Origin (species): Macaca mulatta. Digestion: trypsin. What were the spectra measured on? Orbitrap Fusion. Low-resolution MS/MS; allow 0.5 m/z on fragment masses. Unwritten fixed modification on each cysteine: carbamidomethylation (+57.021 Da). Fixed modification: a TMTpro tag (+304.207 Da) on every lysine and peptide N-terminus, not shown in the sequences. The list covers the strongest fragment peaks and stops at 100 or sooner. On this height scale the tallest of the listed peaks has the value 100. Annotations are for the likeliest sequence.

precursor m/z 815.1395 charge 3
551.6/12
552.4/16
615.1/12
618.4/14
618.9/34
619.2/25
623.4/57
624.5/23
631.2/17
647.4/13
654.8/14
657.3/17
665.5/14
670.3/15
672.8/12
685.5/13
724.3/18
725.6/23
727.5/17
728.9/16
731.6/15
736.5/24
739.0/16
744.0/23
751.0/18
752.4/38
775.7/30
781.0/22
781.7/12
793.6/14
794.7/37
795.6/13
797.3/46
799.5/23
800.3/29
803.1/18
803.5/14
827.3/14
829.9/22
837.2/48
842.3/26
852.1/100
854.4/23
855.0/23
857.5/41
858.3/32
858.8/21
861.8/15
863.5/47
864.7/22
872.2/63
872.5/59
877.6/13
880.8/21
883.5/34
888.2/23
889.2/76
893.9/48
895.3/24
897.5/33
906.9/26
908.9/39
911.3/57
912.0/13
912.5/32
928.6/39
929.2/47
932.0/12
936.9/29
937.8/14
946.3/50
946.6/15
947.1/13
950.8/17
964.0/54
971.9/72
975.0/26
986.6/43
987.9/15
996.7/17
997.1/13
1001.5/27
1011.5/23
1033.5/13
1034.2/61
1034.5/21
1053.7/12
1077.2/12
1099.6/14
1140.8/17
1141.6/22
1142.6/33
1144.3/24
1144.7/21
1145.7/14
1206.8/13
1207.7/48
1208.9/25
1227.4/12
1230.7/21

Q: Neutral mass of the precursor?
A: Computed: 2442.397 Da. Method: (m/z − 1.00728) × 3.

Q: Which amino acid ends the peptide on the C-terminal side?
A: Lysine, i.e. K.

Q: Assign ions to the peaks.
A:
- 552.4: y2 +TK
- 623.4: y3 +A
- 736.5: y4 +I
- 883.5: y5 +F
- 996.7: y6 +L
- 1207.7: y8 +PN
- 1099.6: b7
- 618.9: b8++ +H
- 724.3: b10++ +PN
- 781.0: b11++ +L
- 854.4: b12++ +F
- 946.6: b14++ +IA
- 997.1: b15++ +T
- 624.5: y3 13C

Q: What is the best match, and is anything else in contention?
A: NYFISVAHPNLFIATK
Match confidence: 0.99
Other candidates: none